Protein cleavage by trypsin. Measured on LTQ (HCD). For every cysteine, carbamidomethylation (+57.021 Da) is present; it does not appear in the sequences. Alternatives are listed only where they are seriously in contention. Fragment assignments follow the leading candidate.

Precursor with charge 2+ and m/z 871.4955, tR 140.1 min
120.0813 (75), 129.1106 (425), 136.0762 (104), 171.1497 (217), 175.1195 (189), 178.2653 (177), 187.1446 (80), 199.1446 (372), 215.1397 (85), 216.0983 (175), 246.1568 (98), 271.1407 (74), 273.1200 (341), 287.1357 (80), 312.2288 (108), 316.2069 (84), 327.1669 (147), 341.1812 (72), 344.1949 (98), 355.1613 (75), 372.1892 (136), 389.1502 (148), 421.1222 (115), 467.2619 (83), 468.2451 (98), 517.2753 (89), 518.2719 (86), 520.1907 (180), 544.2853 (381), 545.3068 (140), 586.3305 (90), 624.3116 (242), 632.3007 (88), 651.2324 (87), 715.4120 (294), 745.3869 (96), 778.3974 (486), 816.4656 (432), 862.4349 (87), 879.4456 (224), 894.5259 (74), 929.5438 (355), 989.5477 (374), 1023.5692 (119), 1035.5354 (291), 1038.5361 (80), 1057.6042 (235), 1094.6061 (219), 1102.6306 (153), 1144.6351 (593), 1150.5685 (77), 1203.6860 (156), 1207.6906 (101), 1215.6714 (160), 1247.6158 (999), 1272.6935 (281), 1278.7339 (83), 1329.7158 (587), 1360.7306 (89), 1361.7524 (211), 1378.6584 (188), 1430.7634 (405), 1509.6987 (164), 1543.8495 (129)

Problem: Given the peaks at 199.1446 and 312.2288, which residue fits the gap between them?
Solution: Spacing 113.0842 -> leucine or isoleucine (L/I), residue mass 113.0841.

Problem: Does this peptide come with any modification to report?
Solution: No, there is none to report.

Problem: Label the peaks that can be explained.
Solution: y11 at 1144.64, y14 at 1329.72, y8 at 816.47, y15 at 1430.76, b2 at 199.14, y9 at 929.54, y7 at 715.41, y13 at 1272.69, y10 at 1057.60, a2 at 171.15, y1 at 175.12, y12 at 1215.67, y5 at 545.31, y16 at 1543.85, b3 at 312.23, y2 at 246.16, int. ASQ at 287.14

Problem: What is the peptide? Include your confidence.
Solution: VVLTGGASQLTGLAEVAR
Conf.: high
Looks chimeric with: TNGVLVMCEVMMPDGVTPHPSNAR/3 at m/z 871.41, with b2 at 216.10, b3 at 273.12, b4 at 372.19, y5 at 544.29, y7 at 778.40, y8 at 879.45, y10 at 1035.54, y11 at 1150.57, y12 at 1247.62, y13 at 1378.66, y14 at 1509.70